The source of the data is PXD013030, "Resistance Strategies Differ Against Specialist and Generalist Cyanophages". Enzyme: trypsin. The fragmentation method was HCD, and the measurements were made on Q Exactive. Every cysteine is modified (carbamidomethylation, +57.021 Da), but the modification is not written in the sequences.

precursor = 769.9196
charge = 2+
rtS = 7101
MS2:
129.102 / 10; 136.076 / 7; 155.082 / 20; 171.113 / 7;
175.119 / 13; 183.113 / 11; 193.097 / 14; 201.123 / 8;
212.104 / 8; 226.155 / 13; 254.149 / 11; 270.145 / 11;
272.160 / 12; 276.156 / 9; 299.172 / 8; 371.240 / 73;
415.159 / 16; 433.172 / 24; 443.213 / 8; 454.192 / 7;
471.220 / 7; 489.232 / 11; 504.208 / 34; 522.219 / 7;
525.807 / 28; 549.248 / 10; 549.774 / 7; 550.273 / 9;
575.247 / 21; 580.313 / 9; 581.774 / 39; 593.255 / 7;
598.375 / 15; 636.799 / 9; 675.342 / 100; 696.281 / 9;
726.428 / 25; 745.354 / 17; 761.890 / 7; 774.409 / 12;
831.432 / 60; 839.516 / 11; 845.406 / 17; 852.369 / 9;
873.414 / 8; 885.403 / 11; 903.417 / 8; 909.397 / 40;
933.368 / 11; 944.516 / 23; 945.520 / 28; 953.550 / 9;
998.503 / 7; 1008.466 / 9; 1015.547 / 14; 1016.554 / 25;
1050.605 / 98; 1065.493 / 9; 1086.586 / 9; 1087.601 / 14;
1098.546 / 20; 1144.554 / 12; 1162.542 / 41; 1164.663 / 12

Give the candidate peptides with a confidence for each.
LSSSNPNLQNIPVR
Certainty: 99%

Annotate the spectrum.
175.119 → y1
371.240 → y3
598.375 → y5
726.428 → y6
839.516 → y7
953.550 → y8
1050.605 → y9
525.807 → y9²⁺
1164.663 → y10
201.123 → b2
489.232 → b5
183.113 → b2-H2O
270.145 → b3-H2O
471.220 → b5-H2O
Likely also present: LGTPSAAM(ox)TGIQPGVGGVM(ox)TGDEK (3+), giving b2 171.113, b3 272.160, y2 276.156, b8 745.354, y9 909.397, y10 1008.466, y11 1065.493, y12 1162.542